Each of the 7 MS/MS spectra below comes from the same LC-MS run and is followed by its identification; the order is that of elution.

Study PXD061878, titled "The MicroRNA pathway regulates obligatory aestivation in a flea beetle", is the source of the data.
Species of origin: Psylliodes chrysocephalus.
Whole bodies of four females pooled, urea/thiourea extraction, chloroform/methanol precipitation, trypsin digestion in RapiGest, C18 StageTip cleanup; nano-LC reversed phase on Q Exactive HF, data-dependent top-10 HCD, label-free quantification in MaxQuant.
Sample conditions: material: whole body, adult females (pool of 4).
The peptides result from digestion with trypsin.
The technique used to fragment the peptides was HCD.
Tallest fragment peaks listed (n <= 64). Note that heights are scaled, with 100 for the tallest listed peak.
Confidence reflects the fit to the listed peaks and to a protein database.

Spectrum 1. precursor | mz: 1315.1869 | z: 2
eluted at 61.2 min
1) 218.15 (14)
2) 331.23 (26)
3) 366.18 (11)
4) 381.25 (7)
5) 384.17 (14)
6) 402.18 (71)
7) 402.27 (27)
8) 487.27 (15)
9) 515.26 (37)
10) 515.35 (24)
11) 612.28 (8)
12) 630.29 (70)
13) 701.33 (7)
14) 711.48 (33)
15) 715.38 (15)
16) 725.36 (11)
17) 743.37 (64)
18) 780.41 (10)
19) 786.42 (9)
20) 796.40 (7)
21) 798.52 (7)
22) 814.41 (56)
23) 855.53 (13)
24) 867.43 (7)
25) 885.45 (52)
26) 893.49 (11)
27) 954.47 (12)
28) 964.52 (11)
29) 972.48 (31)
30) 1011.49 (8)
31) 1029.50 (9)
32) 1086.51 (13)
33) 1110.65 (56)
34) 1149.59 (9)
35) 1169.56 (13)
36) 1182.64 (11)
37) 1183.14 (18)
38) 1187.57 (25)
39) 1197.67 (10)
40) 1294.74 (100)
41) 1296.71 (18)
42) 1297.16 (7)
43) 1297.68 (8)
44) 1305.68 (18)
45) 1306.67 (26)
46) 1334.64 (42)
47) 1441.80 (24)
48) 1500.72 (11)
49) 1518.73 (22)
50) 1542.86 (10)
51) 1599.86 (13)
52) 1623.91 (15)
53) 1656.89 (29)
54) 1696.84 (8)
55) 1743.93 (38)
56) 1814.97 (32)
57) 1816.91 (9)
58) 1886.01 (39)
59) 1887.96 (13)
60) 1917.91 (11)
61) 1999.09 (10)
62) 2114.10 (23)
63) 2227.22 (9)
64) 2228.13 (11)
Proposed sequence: YTHIDIAASGGTFPSPGTGSPVLALAK selected as M+1
Est. probability: 0.99
Other contenders: none close
Matched intensity: 88% | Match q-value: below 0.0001 | Neutral mass: 2628.359 Da (M+1 peak) | Order not shown by the fragments: Y1-T2, P16-T18, P21-V22, A26-K27
Fragment matches: y14 1294.74 | b3 402.18 | b5 630.29 | b6 743.37 | y12 1110.65 | b7 814.41 | b8 885.45 | b13 1334.64 | y21 1886.01 | y19 1743.93 | b4 515.26 | y7 711.48 | y20 1814.97 | b9 972.48 | y18 1656.89 | y4 402.27 | y3 331.23 | b12 1187.57 | y5 515.35 | y15 1441.80 | y23 2114.10 | b15 1518.73 | precursor-H2O 2+ 1305.68 | y25 2+ isotope 1183.14 | a6 715.38 | a4 487.27 | y2 218.15 | b3-H2O 384.17 | b12-H2O 1169.56 | y17 1599.86 | b11 1086.51 | y9 855.53 | b9-H2O 954.47 | b15-H2O 1500.72 | b6-H2O 725.36 | y25 2+ 1182.64 | HID internal 366.18 | b20 1917.91 | y13 1197.67 | y16 1542.86 | y22 1999.09 | y24 2227.22 | b10 1029.50 | b24 2+ 1149.59 | b5-H2O 612.28 | b10-H2O 1011.49 | b7-H2O 796.40 | y8 798.52 | PVLA internal 381.25 | b8-H2O 867.43

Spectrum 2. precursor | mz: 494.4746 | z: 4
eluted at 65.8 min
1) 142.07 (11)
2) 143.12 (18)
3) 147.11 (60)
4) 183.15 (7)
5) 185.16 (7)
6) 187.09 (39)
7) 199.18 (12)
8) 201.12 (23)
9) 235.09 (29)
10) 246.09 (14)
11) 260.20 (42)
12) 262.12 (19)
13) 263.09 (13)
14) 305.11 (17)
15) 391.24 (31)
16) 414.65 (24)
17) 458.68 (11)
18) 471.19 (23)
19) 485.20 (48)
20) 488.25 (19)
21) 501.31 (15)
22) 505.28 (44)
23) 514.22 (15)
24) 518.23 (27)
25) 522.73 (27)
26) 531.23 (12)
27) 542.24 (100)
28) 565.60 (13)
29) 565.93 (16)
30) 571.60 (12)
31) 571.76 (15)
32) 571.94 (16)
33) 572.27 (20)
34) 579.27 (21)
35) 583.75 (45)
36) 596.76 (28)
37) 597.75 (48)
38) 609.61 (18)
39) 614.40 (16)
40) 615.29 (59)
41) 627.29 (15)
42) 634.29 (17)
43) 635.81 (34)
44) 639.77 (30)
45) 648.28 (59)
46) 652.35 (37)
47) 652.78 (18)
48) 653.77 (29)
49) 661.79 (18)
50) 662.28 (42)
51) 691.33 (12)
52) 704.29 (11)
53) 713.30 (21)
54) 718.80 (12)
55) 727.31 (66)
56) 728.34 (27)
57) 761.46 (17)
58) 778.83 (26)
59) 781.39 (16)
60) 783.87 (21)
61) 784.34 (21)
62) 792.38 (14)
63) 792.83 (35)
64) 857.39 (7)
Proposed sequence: MMEQGQILPQEFNMLK with a calcium ion in place of two protons (+37.947 Da); the site is not settled
Est. probability: 0.90
Other contenders: none close
Neutral mass: 1973.869 Da
Fragment matches: y1 147.11 | y4 505.28 | y2 260.20 | y5 652.35 | y10 2+ 635.81 | y3 391.24 | a2 235.09 | y8 2+ 522.73 | y12 2+ 728.34 | y13-NH3 2+ 783.87 | y9 2+ 579.27 | y4-NH3 488.25 | y8-NH3 2+ 514.22 | y10-NH3 2+ 627.29 | y13 2+ 792.38 | b2 263.09 | y11-NH3 2+ 691.33

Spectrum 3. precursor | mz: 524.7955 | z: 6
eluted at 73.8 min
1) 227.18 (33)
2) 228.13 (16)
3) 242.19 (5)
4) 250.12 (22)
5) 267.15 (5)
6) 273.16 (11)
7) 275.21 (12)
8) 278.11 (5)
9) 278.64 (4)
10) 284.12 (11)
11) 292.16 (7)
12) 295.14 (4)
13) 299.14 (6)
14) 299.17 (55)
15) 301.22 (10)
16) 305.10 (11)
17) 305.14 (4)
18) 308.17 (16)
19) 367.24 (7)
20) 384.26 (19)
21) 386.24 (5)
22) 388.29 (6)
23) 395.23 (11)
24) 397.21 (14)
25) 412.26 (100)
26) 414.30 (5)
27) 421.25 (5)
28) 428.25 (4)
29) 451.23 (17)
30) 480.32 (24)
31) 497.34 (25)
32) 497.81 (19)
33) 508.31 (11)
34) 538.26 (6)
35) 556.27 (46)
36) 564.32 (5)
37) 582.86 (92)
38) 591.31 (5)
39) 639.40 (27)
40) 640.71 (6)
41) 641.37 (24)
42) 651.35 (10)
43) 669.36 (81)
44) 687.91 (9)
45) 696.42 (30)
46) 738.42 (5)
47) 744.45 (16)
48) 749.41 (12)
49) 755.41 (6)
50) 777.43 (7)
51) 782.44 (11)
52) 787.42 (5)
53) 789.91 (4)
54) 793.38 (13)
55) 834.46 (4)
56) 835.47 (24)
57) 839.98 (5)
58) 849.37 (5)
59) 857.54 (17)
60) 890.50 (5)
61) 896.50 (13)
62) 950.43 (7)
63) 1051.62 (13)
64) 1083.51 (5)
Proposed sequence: SGKPADLLNYYKIDATNIIGHIQEVLKK selected as M+2
Est. probability: 0.99
Other contenders: none close
Matched intensity: 56% | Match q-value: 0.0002 | Neutral mass: 3142.729 Da (M+2 peak) | Order not shown by the fragments: S1-K3, P4-D6, K12-I13, A15-T16, Q23-V25
Fragment matches: y10 2+ 582.86 | b7 669.36 | b6 556.27 | LL internal 227.18 | y12 2+ 696.42 | y11 2+ 639.40 | NY-CO internal 250.12 | y8 2+ 497.81 | y7 857.54 | LN internal 228.13 | IGH internal 308.17 | y6 744.45 | PADL internal 397.21 | y9 1051.62 | y2 275.21 | y19 3+ 749.41 | b3 273.16 | b8 782.44 | PAD internal 284.12 | b7-H2O 651.35 | y12-NH3 2+ 687.91 | YK internal 292.16 | y3 388.29 | b6-H2O 538.26 | y17 3+ 640.71 | NY internal 278.11 | y15 2+ 839.98 | y13-NH3 2+ 738.42 | KI internal 242.19 | IIGH internal 421.25 | b14 2+ 789.91 | b6 2+ 278.64

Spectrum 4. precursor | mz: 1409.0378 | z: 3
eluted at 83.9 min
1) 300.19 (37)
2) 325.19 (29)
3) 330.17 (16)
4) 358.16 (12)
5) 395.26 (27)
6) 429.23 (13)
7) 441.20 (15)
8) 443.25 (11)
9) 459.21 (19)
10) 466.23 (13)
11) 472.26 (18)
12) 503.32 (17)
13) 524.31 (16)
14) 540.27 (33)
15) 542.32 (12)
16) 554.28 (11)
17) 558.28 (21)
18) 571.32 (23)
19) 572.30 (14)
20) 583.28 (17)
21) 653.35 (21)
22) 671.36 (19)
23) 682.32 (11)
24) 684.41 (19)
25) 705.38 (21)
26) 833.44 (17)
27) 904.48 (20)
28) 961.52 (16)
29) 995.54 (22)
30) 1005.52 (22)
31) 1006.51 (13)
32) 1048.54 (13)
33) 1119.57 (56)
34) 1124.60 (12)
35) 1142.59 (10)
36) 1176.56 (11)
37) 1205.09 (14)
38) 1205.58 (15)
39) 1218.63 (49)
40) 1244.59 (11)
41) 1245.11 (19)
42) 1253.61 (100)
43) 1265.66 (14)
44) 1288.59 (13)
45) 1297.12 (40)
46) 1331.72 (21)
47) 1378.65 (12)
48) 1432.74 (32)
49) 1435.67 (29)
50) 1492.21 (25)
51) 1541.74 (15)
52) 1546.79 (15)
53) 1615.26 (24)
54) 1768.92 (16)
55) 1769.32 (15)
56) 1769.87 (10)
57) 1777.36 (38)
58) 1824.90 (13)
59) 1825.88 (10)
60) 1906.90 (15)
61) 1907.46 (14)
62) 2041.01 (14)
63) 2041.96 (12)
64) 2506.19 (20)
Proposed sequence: VLSIEEPNIFVINYSPGPVDTDMFNTIVNTAQSDEVKK selected as M+1
Est. probability: 0.99
Other contenders: none close
Matched intensity: 76% | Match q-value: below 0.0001 | Neutral mass: 4224.092 Da (M+1 peak) | Order not shown by the fragments: V1-S3, I4-E5, P7-I9, P18-D20, T21-D22, M23-F24, S33-D34, E35-K38
Fragment matches: y23 2+ 1253.61 | y10 1119.57 | y11 1218.63 | y24 2+ 1297.12 | y32 2+ 1777.36 | b3 300.19 | y13 1432.74 | PNI internal 325.19 | y26 2+ 1435.67 | b4-H2O 395.26 | y27 2+ 1492.21 | y29 2+ 1615.26 | PNIFV internal 571.32 | b9 995.54 | y9 1005.52 | y6 705.38 | b6-H2O 653.35 | y12 1331.72 | y23 2506.19 | y8 904.48 | y23-NH3 2+ 1245.11 | b6 671.36 | SIEE internal 459.21 | PNIFVI internal 684.41 | PNIF internal 472.26 | y4 503.32 | y7 833.44 | SIE internal 330.17 | b5-H2O 524.31 | y14 1546.79 | y28 2+ 1541.74 | y18 2041.01 | y22 2+ 1205.09 | y24-NH3 2+ 1288.59 | PGPVD internal 466.23 | y16 1824.90 | y25 2+ 1378.65 | b10-H2O 1124.60 | b5 542.32 | LSIE internal 443.25 | y21 2+ 1176.56 | y23-H2O 2+ 1244.59 | b10 1142.59

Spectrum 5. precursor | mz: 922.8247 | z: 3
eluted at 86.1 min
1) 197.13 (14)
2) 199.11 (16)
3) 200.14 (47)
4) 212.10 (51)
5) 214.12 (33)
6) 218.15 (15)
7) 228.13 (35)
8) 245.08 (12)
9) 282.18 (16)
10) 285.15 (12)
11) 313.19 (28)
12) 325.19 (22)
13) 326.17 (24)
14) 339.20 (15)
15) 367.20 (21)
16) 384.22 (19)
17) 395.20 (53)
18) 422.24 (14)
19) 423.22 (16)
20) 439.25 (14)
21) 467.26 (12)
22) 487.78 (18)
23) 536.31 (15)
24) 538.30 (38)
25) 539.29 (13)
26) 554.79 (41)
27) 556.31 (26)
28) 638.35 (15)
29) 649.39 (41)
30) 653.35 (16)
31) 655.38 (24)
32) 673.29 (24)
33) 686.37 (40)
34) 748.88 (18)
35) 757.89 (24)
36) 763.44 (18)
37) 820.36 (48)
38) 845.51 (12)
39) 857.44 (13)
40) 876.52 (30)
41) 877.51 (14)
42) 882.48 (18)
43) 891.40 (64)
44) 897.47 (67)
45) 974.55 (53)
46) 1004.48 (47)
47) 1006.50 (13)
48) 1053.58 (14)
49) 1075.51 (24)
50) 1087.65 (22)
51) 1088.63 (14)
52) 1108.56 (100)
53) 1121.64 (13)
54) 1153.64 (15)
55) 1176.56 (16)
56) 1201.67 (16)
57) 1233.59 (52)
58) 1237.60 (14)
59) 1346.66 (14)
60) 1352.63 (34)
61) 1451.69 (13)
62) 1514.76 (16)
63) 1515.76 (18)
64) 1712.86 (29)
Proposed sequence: NLPPLDILPVELVDEPNPNPLEEAK selected as M+1
Est. probability: 0.99
Other contenders: none close
Matched intensity: 37% | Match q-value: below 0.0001 | Neutral mass: 2765.452 Da (M+1 peak) | Order not shown by the fragments: N1-L2, L5-I7, P9-E11, P16-N17, P18-N19, P20-E23, A24-K25
Fragment matches: y10 1108.56 | y8 897.47 | a2 200.14 | PPLDIL internal 649.39 | y10 2+ 554.79 | y6 686.37 | b2 228.13 | y12 1352.63 | b8 876.52 | PLD internal 326.17 | b3 325.19 | b7 763.44 | b11 1201.67 | PVELVD internal 653.35 | y2 218.15 | PPLDI internal 536.31 | PLDI internal 439.25 | b4 422.24 | y11 1237.60 | y13 1451.69

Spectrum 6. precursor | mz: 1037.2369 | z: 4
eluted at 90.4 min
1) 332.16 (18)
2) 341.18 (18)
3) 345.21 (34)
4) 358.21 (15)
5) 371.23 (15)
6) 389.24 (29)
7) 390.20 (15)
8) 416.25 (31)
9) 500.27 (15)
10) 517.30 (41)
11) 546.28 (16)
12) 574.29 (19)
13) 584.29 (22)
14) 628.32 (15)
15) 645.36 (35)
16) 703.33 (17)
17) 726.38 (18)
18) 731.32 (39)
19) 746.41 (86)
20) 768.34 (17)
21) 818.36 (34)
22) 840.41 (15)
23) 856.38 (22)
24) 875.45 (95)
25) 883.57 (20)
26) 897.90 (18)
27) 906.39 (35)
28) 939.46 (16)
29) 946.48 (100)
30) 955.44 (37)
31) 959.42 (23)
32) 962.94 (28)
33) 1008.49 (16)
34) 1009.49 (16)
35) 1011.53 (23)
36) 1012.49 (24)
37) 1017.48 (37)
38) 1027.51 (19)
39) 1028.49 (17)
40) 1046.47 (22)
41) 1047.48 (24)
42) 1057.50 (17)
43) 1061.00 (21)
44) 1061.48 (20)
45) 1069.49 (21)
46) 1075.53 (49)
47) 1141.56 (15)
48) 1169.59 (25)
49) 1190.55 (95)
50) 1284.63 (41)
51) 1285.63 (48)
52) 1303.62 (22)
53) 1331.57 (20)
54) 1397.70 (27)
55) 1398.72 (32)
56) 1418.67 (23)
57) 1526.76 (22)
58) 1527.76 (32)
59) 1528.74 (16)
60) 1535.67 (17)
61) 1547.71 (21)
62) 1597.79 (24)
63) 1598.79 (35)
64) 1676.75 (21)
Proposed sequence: NDPDKTGQVNFDGFFEIVSPFLEEDLDEAETQQELK selected as M+2
Est. probability: 0.99
Other contenders: none close
Matched intensity: 61% | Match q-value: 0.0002 | Neutral mass: 4144.918 Da (M+2 peak) | Order not shown by the fragments: N1-Q8, F11-D12, G13-F14, F15-E16, P20-L22, E34-K36
Fragment matches: y8 946.48 | y10 1190.55 | y7 875.45 | y6 746.41 | y9 1075.53 | y11-H2O 1285.63 | y4 517.30 | PFLEED internal 731.32 | b9 955.44 | y17 2+ 1017.48 | y5 645.36 | b16 2+ 906.39 | y3 389.24 | b17 2+ 962.94 | b19-NH3 2+ 1047.48 | y12 1418.67 | y11 1303.62 | b8 856.38 | y18 2+ 1061.00 | y13 1547.71 | y14 1676.75 | b10 1069.49 | b12 1331.57 | PDK internal 341.18 | SPF internal 332.16 | b16-NH3 2+ 897.90 | b14 2+ 768.34 | b14 1535.67 | PFL internal 358.21 | y5-NH3 628.32 | y3-H2O 371.23 | FEI internal 390.20 | y4-NH3 500.27

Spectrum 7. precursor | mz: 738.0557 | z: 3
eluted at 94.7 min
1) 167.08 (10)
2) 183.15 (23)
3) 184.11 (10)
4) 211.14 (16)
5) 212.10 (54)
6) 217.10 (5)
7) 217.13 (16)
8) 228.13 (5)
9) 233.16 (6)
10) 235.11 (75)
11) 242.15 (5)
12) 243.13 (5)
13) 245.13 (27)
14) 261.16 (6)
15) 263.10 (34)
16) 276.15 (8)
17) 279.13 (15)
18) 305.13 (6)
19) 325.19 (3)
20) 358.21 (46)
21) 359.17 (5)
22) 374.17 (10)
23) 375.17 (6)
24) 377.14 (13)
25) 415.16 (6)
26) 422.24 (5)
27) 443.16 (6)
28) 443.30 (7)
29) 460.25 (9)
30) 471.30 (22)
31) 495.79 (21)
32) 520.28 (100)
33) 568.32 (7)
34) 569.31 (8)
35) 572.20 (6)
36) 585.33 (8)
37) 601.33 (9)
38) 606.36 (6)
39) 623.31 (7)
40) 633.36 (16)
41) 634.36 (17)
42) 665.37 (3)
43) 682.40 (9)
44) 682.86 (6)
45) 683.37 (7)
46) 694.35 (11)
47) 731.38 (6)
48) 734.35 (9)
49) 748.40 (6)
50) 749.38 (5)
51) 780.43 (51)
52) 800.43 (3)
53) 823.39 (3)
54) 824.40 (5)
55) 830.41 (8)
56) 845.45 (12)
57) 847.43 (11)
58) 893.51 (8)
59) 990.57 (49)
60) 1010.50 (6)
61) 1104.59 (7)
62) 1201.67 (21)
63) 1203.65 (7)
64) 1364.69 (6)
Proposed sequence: DFNPFLLYPNPIFIPFEK selected as M+1
Est. probability: 0.99
Other contenders: none close
Matched intensity: 80% | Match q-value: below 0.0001 | Neutral mass: 2211.145 Da (M+1 peak) | Order not shown by the fragments: D1-F2, P4-L6, P15-F16, E17-K18
Fragment matches: y4 520.28 | a2 235.11 | NP internal 212.10 | y6 780.43 | y8 990.57 | PFL internal 358.21 | b2 263.10 | PF internal 245.13 | PI-CO internal 183.15 | PFLL internal 471.30 | y10 1201.67 | y8 2+ 495.79 | PFLLY internal 634.36 | y5 633.36 | PI internal 211.14 | PF-CO internal 217.13 | b3 377.14 | b7 847.43 | PFE internal 374.17 | NP-CO internal 184.11 | y10 2+ 601.33 | b6 734.35 | b7-NH3 830.41 | PNPIF internal 569.31 | y2 276.15 | y7 893.51 | y9 1104.59 | y11 2+ isotope 683.37 | FL internal 261.16 | b8 1010.50 | FL-CO internal 233.16 | YPN internal 375.17 | y11 2+ 682.86 | FNP internal 359.17 | PNPI internal 422.24 | NPI internal 325.19